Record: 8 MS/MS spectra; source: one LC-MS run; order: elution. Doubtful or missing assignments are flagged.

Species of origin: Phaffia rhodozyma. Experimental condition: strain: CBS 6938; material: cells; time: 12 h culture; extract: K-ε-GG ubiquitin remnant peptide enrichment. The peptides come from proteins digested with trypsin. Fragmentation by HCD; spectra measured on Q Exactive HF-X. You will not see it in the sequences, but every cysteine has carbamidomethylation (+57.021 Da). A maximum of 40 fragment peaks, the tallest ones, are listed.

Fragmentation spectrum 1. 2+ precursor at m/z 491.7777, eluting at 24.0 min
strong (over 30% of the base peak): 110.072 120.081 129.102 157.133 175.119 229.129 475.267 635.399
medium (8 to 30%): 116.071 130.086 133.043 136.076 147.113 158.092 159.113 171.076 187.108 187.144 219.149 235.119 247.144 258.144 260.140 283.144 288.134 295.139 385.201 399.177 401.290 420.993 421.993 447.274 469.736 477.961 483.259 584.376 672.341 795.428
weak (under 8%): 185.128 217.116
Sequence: FNHPVIQK
Reliability: 85%
Not ruled out: other (15%)
Protein's organism: Phaffia rhodozyma
Assigned peaks: imm. H = 110.07, imm. F = 120.08, y1-H2O+ = 129.10, y1-NH3+ = 130.09, y1+ = 147.11, y2-NH3+ = 258.14, b3+ = 399.18, int. HPVI = 447.27, prec-NH3++ = 483.26, y5+ = 584.38

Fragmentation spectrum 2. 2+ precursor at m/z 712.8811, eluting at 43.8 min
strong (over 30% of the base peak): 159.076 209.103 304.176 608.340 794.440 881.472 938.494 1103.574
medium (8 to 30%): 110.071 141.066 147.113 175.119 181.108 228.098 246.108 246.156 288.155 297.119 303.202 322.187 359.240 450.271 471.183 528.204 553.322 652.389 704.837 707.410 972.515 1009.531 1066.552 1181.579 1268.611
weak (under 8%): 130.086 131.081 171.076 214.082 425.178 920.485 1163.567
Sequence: HALPPGYVLNSEK
Reliability: 90%
Protein's organism: Phaffia rhodozyma
Assigned peaks: imm. H = 110.07, y1-NH3+ = 130.09, y1+ = 147.11, a2+ = 181.11, b2+ = 209.10, b3-H2O+ = 304.18, b3+ = 322.19, y10+ = 1103.57

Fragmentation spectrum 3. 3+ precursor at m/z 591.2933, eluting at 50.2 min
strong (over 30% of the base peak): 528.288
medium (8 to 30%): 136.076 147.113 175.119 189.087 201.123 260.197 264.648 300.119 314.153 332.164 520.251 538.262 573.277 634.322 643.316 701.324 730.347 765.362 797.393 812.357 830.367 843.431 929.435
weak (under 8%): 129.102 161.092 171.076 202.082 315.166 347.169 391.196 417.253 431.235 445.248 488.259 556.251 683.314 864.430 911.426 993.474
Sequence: EVTHAYEVLSDPQQR
Reliability: 99%
Protein's organism: Phaffia rhodozyma
Assigned peaks: imm. Y = 136.08, y1+ = 175.12, a2+ = 201.12, y4++ = 264.65, int. SDP = 300.12, y3+ = 431.24, b5-H2O+ = 520.25, y4+ = 528.29, b5+ = 538.26, y5+ = 643.32, b6-H2O+ = 683.31, b6+ = 701.32, y6+ = 730.35, b7-H2O+ = 812.36, b7+ = 830.37, y7+ = 843.43, b8-H2O+ = 911.43, b8+ = 929.44

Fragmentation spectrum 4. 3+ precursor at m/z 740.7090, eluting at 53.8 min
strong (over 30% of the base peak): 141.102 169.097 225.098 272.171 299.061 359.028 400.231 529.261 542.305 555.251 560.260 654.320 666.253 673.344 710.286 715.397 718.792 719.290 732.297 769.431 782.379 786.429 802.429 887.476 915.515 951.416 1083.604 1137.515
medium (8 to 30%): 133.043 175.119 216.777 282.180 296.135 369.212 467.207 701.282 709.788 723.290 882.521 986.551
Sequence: TPHSTPSSSSPAPALSPATIEGK
Reliability: 60%
Not ruled out: other (40%)
Assigned peaks: int. PAL = 282.18, int. PALS = 369.21, y11++ = 542.31, b12-H2O++ = 560.26, y7+ = 715.40, y8+ = 802.43, y9+ = 915.52, b10-H2O+ = 951.42, y10+ = 986.55, y11+ = 1083.60, b12+ = 1137.52

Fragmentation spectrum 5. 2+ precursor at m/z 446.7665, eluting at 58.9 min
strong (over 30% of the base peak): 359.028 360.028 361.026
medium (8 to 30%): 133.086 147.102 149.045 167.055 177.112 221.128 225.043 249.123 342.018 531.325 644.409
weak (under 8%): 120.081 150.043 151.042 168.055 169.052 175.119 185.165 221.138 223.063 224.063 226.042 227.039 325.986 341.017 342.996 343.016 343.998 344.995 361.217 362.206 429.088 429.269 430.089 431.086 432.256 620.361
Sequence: TFLVAVSR
Reliability: 90%
Protein's organism: Phaffia rhodozyma
Assigned peaks: imm. F = 120.08, y1+ = 175.12, a2+ = 221.13, b2+ = 249.12, y3+ = 361.22, b3+ = 362.21, y4+ = 432.26, y5+ = 531.33, y6+ = 644.41

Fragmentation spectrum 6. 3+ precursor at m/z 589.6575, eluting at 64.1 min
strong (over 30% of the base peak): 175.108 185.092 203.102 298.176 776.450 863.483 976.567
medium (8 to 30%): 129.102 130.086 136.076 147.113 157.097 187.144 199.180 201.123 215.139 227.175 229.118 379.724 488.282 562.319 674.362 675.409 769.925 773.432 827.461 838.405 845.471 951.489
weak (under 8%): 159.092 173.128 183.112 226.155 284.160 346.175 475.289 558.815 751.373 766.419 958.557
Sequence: IDPK[+114.0429]LNQAVWGQGVK
Reliability: 90%
Protein's organism: Phaffia rhodozyma
Assigned peaks: y1-H2O+ = 129.10, y1-NH3+ = 130.09, y1+ = 147.11, imm. W = 159.09, a2+ = 201.12, b2+ = 229.12, a3+ = 298.18, y5+ = 488.28, y6+ = 674.36, int. PK[+114.0429]LNQA = 766.42, y13++ = 769.93, y7+ = 773.43
Likely also present: LLISYPASTGR (2+), giving b2+ = 227.18, y7+ = 751.37, y8+ = 838.41, b8+ = 845.47, y9+ = 951.49

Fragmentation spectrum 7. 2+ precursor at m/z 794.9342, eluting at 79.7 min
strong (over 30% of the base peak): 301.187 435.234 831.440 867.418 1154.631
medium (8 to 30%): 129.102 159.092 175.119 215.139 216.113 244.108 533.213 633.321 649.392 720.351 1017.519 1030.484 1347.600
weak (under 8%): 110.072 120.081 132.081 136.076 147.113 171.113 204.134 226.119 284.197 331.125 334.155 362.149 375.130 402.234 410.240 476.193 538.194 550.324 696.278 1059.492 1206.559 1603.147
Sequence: GAPLAQVVFRDPYR
Reliability: 90%
Protein's organism: Phaffia rhodozyma
Assigned peaks: imm. F = 120.08, imm. Y = 136.08, y1+ = 175.12, b3+ = 226.12, b5+ = 410.24, y3+ = 435.23, b11+ = 1154.63

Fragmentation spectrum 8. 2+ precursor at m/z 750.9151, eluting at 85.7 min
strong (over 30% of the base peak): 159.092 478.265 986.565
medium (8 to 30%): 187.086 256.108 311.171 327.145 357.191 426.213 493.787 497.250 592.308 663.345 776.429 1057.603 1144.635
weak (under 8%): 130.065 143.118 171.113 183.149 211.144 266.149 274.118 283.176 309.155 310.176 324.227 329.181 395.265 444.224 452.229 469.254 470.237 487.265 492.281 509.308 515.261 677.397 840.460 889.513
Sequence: GLWSAPLIANPAYK
Reliability: 99%
Protein's organism: Phaffia rhodozyma
Assigned peaks: a2+ = 143.12, imm. W = 159.09, b2+ = 171.11, int. PL-CO = 183.15, int. PL = 211.14, int. WS-H2O = 256.11, int. WS = 274.12, y2+ = 310.18, int. PLI = 324.23, b3+ = 357.19, int. APLI = 395.27, b4-H2O+ = 426.21, b4+ = 444.22, y4+ = 478.27, a5+ = 487.27, y9++ = 493.79, b5-H2O+ = 497.25, int. PLIAN = 509.31, b5+ = 515.26, y5+ = 592.31, y6+ = 663.35, y7+ = 776.43, y8+ = 889.51, y9+ = 986.57, y10+ = 1057.60, y11+ = 1144.64